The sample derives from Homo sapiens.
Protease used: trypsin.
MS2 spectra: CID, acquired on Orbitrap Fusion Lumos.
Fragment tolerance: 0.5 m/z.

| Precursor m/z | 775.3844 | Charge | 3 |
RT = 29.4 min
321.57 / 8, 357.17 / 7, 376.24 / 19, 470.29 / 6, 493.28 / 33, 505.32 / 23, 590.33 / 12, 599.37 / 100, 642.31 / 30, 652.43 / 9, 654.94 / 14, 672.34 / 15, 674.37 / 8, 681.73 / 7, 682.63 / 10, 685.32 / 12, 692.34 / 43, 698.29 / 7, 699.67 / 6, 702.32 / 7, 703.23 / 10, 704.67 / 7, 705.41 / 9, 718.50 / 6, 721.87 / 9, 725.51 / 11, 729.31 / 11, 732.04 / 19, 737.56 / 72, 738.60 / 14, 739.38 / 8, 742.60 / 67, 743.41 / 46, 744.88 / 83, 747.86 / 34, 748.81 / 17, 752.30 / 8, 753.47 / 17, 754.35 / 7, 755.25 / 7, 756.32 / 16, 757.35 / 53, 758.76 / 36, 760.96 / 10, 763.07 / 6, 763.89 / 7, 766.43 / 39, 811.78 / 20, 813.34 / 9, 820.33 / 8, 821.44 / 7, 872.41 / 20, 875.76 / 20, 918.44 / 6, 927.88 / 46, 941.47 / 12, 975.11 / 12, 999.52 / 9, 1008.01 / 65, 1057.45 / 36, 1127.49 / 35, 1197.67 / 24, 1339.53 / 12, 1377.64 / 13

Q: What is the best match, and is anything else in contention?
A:
  LPVC(+57.02)SQQQGEPDLTEHEK(+229.16) (0.99)

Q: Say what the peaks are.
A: 376.24 -> y1 | 505.32 -> y2 | 642.31 -> y3 | 321.57 -> y3^2+ | 872.41 -> y5 | 493.28 -> y6^2+ | 1197.67 -> y8 | 599.37 -> y8^2+ | 692.34 -> y10^2+ | 756.32 -> y11^2+ | 820.33 -> y12^2+ | 927.88 -> y14^2+ | 1008.01 -> y15^2+ | 672.34 -> y15^3+ | 1057.45 -> y16^2+ | 705.41 -> y16^3+ | 470.29 -> b4 | 685.32 -> b6 | 813.34 -> b7 | 941.47 -> b8 | 1127.49 -> b10 | 1339.53 -> b12 | 975.11 -> b17^2+ | 753.47 -> y4-H2O | 654.94 -> y9-H2O^2+ | 590.33 -> y13^3+ or y8-H2O^2+

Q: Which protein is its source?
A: Coiled-coil domain-containing protein 97 (CCDC97, Q96F63), residues 75 to 92.

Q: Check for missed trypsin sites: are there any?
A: Missed sites: 0.

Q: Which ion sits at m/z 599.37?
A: The signal at m/z 599.37 is annotated y8^2+: the last 8 residues (PDLTEHEK), charge 2+.